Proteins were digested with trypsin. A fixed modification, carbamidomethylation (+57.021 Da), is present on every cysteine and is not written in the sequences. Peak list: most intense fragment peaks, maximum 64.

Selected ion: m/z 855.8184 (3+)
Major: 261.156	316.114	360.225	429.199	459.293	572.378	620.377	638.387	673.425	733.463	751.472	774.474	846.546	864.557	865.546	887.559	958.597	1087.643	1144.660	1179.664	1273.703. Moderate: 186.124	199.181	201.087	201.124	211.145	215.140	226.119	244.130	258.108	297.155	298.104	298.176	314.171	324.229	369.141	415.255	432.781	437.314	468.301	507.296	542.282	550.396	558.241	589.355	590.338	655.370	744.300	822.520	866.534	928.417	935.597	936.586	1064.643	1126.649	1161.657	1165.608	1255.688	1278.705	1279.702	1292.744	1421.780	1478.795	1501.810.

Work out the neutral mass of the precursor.
The calculation (m/z − 1.00728) × 3 returns 2564.433 Da.

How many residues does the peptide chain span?
24 residues in total.

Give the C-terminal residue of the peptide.
Lysine [K].

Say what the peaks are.
y2 261.156
y3 360.225
y4 459.293
y5 572.378
y6 673.425
y7 774.474
y8 887.559
y9 958.597
y10 1087.643
y11 1144.660
y12 1273.703
y14 1501.810
b6 638.387
b7 751.472
b8 864.557
b8 2+ 432.781
b9 935.597
b9 2+ 468.301
b10 1064.643
b11 1179.664
b11 2+ 590.338
b12 1292.744
b13 1421.780
y2-NH3 244.130
y11-H2O 1126.649
y12-H2O 1255.688
b3-H2O 297.155
b5-H2O 507.296
b6-H2O 620.377
b7-H2O 733.463
b8-H2O 846.546
b11-H2O 1161.657
int(GK) 186.124
int(AE) 201.087
int(PL) 211.145
int(LT) 215.140
int(GEA) 258.108
int(AED-H2O) 298.104
int(IAE) 314.171
int(AED) 316.114
int(PLL) 324.229
int(TTLV) 415.255
int(IAED) 429.199
int(PLLI) 437.314
int(PLLII) 550.396

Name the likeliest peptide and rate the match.
EGKPLLIIAEDIEGEALTTLVVNK, probability 99%

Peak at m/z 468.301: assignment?
The peak at m/z 468.301 comes from b9 2+, that is, the first 9 residues (EGKPLLIIA), charge 2+.

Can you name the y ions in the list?
y2, y3, y4, y5, y6, y7, y8, y9, y10, y11, y12 and y14.